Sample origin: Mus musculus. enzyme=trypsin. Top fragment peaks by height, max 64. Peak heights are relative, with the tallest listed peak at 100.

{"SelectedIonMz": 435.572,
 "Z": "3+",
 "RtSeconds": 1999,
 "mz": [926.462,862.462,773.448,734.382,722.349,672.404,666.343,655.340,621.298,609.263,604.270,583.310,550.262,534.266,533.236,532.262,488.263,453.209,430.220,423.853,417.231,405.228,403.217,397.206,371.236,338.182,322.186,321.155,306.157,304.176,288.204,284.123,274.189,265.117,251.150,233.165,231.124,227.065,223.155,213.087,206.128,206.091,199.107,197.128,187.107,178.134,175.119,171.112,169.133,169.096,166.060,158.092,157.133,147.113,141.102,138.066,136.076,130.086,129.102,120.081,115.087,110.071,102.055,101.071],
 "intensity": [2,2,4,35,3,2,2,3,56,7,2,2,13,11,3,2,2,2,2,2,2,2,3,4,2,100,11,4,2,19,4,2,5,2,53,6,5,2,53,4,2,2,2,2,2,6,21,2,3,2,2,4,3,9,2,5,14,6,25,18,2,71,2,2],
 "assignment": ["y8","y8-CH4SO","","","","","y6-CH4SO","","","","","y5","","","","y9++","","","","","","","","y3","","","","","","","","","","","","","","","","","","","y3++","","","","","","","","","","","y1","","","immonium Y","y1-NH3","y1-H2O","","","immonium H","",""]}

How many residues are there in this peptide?
11 amino acid residues.

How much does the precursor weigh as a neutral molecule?
1303.694 Da [(m/z − 1.00728) × 3].

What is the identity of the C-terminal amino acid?
Lysine, i.e. K.

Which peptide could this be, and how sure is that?
LKHPVM(ox)SVSYK (high, 99%)